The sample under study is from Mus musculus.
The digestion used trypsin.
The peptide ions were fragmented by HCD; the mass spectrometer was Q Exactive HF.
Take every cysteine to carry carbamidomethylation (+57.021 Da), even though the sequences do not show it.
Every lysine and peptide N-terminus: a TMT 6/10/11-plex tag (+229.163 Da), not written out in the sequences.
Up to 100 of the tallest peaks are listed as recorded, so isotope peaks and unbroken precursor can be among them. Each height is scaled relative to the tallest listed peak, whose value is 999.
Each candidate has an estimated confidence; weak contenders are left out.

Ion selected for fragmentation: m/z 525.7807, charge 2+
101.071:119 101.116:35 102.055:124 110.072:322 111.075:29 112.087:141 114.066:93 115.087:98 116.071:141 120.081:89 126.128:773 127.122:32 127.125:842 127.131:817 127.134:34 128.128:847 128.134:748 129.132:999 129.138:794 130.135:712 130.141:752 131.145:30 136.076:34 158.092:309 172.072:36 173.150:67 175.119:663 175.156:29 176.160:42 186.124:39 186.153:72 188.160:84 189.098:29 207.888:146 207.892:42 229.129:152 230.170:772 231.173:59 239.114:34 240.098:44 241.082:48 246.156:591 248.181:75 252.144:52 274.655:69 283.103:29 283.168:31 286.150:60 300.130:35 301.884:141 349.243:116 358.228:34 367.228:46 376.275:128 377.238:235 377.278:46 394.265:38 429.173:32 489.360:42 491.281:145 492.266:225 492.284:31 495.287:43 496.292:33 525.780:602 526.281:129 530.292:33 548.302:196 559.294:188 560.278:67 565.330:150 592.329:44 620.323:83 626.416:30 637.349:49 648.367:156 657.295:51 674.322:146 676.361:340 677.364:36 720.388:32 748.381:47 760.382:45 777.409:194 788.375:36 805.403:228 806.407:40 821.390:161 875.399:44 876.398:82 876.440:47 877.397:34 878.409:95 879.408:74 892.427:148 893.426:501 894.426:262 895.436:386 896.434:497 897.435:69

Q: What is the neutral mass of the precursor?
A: 1049.547 Da, obtained as 2 × (m/z − 1.00728).

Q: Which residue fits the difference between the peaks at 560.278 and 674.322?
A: They sit 114.044 apart, and that matches asparagine (N) (residue mass 114.043).

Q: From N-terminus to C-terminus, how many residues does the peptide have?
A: Length: 7 residues.

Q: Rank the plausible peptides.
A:
- FNGQEAR: confident, 98%

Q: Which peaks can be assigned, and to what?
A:
101.07 imm Q
102.06 imm E
112.09 imm R-NH3
120.08 imm F
126.13 reporter
127.12 reporter
127.13 reporter
127.13 reporter
127.13 reporter
128.13 reporter
128.13 reporter
129.13 reporter
129.14 reporter
130.14 reporter
130.14 reporter
131.15 reporter
158.09 y(1)-NH3
175.12 y(1)
229.13 y(2)-NH3
230.17 tag ion
231.17 tag ion iso1
246.16 y(2)
300.13 internal NGQ
349.24 a(1)
377.24 b(1)
429.17 internal NGQE
491.28 b(2)
492.28 b(2) iso1
525.78 prec²⁺
526.28 prec²⁺ iso1
530.29 b(3)-H2O
548.30 b(3)
560.28 y(5)
648.37 a(4)
657.30 y(6)-NH3
674.32 y(6)
676.36 b(4)
677.36 b(4) iso1
777.41 a(5)
788.38 b(5)-NH3
805.40 b(5)
806.41 b(5) iso1
876.44 b(6)

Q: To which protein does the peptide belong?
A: Myopalladin (Mypn, Q5DTJ9), residues 629 to 635.

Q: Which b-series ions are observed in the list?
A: b1, b2, b3, b4, b5 and b6.

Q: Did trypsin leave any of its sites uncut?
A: Count: 0.